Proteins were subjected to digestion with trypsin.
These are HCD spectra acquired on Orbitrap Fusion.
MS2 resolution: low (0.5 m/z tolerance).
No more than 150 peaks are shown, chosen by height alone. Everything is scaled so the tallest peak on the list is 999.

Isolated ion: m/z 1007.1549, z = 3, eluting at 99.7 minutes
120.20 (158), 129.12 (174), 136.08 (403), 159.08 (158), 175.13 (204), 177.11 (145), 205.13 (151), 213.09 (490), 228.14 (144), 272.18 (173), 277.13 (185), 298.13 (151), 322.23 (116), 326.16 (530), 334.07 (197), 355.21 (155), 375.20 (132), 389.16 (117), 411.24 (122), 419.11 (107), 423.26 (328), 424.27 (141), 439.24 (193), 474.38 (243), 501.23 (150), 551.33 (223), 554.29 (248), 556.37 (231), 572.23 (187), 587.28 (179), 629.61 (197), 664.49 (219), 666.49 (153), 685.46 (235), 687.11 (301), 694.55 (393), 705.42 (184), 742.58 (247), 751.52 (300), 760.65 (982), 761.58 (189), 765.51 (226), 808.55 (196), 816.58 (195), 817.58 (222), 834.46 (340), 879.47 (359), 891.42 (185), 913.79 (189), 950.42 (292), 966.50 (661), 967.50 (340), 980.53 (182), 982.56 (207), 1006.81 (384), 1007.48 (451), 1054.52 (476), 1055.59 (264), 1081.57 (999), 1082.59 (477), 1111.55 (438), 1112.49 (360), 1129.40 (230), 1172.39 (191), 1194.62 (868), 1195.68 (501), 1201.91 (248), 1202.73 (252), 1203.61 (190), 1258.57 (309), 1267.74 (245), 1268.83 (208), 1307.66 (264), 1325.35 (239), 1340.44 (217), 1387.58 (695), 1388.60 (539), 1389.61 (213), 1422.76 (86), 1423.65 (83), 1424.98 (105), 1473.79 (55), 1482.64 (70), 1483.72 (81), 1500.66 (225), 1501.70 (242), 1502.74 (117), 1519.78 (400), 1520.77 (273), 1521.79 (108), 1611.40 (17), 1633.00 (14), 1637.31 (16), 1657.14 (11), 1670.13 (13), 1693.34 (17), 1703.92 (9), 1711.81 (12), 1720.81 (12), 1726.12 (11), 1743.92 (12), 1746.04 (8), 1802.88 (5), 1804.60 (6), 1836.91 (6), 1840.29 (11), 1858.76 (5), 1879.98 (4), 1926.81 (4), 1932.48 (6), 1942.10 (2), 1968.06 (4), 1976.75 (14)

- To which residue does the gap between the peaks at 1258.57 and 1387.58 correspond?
  The two peaks differ by 129.01; this matches glutamate (E), residue mass 129.04.

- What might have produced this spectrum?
  ERQQYEGYGFEIPDILDSNTLQTFR [high, 99%]

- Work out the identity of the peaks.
  imm F = 120.20, imm Y = 136.08, y(1) = 175.13, y(2) = 322.23, y(3) = 423.26, y(4) = 551.33, b(9)^2 = 556.37, y(5) = 664.49, b(11)^2 = 694.55, b(5) = 705.42, y(13)^2 = 760.65, y(6) = 765.51, b(6) = 834.46, y(7) = 879.47, b(7) = 891.42, b(15)^2 = 913.79, y(8) = 966.50, y(8) isotope = 967.50, b(8) = 1054.52, b(8) isotope = 1055.59, y(9) = 1081.57, y(9) isotope = 1082.59, b(9) = 1111.55, b(9) isotope = 1112.49, y(10) = 1194.62, y(10) isotope = 1195.68, b(10) = 1258.57, y(11) = 1307.66, b(11) = 1387.58, b(11) isotope = 1388.60, y(12) = 1422.76, y(12) isotope = 1423.65, b(12)-18 = 1482.64, b(12) = 1500.66, y(13) = 1519.78, y(13) isotope = 1520.77

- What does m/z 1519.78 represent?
  Identity of m/z 1519.78: y(13) - the last 13 residues (PDILDSNTLQTFR), charge 1+.